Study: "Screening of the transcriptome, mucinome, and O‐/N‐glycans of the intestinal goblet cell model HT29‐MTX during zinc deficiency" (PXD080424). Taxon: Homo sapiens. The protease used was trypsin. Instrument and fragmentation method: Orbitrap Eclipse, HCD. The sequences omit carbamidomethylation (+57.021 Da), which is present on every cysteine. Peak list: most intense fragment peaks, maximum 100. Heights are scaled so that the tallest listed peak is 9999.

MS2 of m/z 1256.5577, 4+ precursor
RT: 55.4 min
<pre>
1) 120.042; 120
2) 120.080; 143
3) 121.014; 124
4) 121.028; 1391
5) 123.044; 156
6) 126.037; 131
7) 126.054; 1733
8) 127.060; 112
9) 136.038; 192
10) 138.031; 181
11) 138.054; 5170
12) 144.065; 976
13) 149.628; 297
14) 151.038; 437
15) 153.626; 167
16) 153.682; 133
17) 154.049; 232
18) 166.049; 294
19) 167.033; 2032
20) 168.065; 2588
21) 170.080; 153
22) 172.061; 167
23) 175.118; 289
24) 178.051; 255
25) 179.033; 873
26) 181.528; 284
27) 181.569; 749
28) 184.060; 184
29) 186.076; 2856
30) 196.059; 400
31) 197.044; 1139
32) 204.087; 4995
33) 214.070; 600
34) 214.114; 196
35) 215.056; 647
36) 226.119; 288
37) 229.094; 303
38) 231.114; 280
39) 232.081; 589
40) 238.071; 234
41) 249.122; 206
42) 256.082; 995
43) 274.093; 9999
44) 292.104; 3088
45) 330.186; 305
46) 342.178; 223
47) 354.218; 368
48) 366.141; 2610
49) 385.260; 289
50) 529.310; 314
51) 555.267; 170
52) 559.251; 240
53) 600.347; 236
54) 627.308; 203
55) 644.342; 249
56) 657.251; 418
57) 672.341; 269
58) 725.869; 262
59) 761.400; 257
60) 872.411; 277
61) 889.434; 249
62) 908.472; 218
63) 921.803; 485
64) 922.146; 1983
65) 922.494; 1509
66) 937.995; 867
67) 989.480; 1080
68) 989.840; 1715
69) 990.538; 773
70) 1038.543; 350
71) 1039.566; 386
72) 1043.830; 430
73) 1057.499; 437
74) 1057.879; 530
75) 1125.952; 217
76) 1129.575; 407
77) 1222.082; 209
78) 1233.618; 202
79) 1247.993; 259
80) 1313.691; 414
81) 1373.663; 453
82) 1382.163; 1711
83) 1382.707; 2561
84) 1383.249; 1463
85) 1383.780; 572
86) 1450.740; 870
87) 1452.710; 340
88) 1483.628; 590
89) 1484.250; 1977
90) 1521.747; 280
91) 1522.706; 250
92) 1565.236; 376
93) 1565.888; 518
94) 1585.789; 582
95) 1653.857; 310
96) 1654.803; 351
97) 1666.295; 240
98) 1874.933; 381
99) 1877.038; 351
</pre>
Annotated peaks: nothing assigned
Proposed peptide: unassigned